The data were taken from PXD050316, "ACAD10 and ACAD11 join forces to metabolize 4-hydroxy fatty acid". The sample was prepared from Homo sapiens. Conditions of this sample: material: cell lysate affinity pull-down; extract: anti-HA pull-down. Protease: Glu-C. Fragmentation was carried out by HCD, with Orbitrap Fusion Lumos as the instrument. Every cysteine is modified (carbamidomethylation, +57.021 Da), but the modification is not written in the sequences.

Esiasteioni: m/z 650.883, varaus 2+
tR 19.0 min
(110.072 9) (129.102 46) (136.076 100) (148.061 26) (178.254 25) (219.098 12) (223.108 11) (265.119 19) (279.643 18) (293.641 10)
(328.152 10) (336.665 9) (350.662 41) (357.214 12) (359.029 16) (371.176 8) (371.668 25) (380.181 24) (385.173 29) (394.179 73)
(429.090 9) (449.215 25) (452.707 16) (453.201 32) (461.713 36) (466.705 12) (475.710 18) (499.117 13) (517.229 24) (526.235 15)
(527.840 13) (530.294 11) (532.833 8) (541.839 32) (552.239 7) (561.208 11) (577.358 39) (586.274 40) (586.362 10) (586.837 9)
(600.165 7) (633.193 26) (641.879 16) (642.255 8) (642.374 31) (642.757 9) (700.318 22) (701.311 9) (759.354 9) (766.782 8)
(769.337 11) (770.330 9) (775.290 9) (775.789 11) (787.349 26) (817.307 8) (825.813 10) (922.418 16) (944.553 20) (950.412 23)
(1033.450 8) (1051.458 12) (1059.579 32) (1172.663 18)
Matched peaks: 148.061 [y1 +E], 219.098 [y2 +A], 944.553 [y8], 1059.579 [y9 +D], 530.294 [y9^2+], 1172.663 [y10 +L], 586.837 [y10^2+], 357.214 [b3 +KLD], 541.839 [b9^2+], 577.358 [b10^2+ +A], 532.833 [b9-H2O^2+], 641.879 [prec-H2O^2+], 642.374 [prec-NH3^2+]
Peptide call: KLDQLRKTVAE (99%)
Molecular formula: C56H101N17O18 | Calculated mass: 1299.7510 Da | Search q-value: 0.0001 | Source protein: Putative RNA-binding protein Luc7-like 1 (LUC7L, Q9NQ29) | Observed mass: 1299.751 Da